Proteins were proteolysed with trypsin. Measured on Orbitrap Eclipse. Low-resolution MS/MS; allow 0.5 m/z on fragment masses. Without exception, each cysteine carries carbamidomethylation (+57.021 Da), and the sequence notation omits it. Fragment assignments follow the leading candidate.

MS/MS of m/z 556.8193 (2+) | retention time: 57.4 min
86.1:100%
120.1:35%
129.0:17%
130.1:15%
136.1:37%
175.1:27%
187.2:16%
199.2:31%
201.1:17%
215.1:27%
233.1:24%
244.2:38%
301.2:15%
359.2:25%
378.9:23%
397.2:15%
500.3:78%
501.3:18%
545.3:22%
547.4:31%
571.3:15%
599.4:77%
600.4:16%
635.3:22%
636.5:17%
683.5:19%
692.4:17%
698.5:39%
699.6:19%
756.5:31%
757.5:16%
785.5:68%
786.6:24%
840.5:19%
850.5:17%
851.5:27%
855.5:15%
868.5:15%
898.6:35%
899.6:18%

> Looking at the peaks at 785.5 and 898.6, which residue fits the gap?
A residue mass of 113.1, that of leucine or isoleucine (L/I), matches the observed gap of 113.1.

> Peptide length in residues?
It has 10 residues.

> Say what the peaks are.
* 175.1 = y1+
* 500.3 = y4+
* 599.4 = y5+
* 698.5 = y6+
* 785.5 = y7+
* 898.6 = y8+
* 215.1 = b2+
* 397.2 = b4-H2O+
* 692.4 = b7-H2O+
* 187.2 = a2+
* 86.1 = imm. L/I
* 501.3 = y4+ isotope
* 600.4 = y5+ isotope
* 699.6 = y6+ isotope
* 786.6 = y7+ isotope
* 899.6 = y8+ isotope

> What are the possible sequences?
#1 VDLSVVPVER (prob. 99%)

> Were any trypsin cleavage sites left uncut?
No site was missed.

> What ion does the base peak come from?
It is imm. L/I at m/z 86.1: the immonium ion of leucine or isoleucine.